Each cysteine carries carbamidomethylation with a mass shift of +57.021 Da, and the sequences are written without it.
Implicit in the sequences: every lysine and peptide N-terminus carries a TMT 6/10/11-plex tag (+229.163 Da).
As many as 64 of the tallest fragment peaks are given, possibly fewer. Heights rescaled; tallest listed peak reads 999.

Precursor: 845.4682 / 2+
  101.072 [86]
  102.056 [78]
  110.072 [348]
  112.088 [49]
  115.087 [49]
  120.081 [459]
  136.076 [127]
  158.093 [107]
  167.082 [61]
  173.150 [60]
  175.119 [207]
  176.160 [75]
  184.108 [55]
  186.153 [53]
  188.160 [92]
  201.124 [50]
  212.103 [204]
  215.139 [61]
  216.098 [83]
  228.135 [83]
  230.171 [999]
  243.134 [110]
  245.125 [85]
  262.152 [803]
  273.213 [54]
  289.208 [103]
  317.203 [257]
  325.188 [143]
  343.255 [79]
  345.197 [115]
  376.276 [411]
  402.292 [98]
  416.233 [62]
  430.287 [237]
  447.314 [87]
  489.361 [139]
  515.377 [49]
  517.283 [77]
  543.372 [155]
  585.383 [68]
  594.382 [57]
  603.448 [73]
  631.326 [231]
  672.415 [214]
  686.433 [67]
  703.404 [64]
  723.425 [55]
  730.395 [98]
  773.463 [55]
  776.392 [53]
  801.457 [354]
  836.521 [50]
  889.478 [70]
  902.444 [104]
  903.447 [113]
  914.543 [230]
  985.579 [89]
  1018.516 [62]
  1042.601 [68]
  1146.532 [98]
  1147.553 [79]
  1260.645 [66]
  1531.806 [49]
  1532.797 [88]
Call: SLLEELASQLDSR
How sure: high, 99%
Competing matches: none in contention
Modifications: only the fixed ones
Formula: C69[13C]4H125N18[15N]O26
Theoretical neutral mass: 1688.9148 Da
Mass error: +4.2 ppm
Explained intensity: 51%
Protein match: Golgin subfamily A member 4 (Golga4, Q91VW5)
Residues: 1223-1235
Organism: Mus musculus
Residues the ladder does not order: S8-D11
Assigned peaks:
mz,ion
230.17,cleaved tag
262.15,y2+
801.46,b5+
317.20,b1+
430.29,b2+
914.54,b6+
672.42,b4+
175.12,y1+
543.37,b3+
158.09,y1-NH3+
289.21,a1+
402.29,a2+
985.58,b7+
101.07,immonium Q
245.13,y2-NH3+
1147.55,y10+
102.06,immonium E
889.48,y8+
1260.65,y11+
1018.52,y9+
773.46,a5+
776.39,y7+
515.38,a3+
112.09,immonium R-NH3

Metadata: Organism: Mus musculus. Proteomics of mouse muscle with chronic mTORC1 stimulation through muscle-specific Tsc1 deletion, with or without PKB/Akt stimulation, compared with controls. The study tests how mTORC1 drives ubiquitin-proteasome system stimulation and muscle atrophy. Experimental condition: material: skeletal muscle. Digest: trypsin. Recorded on Q Exactive HF.